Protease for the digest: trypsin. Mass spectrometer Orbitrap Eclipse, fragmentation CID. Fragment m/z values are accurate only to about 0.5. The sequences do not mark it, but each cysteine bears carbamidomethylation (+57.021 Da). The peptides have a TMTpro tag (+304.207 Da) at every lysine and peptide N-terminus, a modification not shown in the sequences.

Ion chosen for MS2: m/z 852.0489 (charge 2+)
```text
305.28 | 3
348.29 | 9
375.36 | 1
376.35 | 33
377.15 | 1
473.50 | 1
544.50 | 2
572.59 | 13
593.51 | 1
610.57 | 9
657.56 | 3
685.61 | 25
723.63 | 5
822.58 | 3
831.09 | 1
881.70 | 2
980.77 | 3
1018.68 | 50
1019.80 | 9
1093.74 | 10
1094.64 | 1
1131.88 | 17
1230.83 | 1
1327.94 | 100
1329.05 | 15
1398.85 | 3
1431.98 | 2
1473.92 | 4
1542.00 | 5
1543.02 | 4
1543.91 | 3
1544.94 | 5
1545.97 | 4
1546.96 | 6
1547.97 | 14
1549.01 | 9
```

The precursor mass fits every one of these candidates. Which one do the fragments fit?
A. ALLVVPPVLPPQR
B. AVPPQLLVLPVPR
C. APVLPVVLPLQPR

C - APVLPVVLPLQPR.

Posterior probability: 99%
Matched peaks:
1327.94 y_12
1018.68 y_9
376.35 b_1
685.61 b_4
1131.88 y_10
1329.05 y_12 13C
572.59 b_3
1093.74 b_8
610.57 y_5
348.29 a_1
1019.80 y_9 13C
723.63 y_6
822.58 y_7
980.77 b_7
657.56 a_4
544.50 a_3
881.70 b_6
1431.98 b_11
377.15 b_1 13C
1094.64 b_8 13C
593.51 y_5-NH3
473.50 b_2